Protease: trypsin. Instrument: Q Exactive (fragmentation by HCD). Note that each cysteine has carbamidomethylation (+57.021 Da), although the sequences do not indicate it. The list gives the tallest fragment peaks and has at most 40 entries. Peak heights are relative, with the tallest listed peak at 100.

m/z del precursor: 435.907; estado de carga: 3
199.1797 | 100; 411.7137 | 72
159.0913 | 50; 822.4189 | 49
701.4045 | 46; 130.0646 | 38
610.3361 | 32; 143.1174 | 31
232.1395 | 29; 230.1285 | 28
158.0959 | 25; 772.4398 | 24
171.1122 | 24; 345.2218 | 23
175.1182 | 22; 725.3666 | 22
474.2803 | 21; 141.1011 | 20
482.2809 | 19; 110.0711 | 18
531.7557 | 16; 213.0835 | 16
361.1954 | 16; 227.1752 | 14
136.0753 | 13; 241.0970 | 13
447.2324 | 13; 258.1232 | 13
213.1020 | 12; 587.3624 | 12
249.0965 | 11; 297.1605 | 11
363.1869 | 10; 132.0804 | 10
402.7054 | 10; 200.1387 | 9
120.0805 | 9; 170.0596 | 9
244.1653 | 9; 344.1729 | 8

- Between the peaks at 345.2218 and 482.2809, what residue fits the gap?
  The gap amounts to 137.0591; the matching residue is histidine (H) at residue mass 137.0589.

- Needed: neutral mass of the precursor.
  1304.699 Da, obtained as 3 × (m/z − 1.00728).

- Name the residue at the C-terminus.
  The residue is arginine (R).

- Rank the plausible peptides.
    IIWAPDQHLGR (99%)

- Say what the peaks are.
  175.12 = y1 | 232.14 = y2 | 345.22 = y3 | 482.28 = y4 | 610.34 = y5 | 725.37 = y6 | 363.19 = y6^2 | 822.42 = y7 | 411.71 = y7^2 | 447.23 = y8^2 | 227.18 = b2 | 297.16 = y5-NH3^2 | 402.71 = y7-H2O^2 | 531.76 = y9-NH3^2 | 199.18 = a2 | 143.12 = LG-CO internal | 171.11 = LG internal | 230.13 = WA-CO internal | 258.12 = WA internal | 110.07 = immonium H | 159.09 = immonium W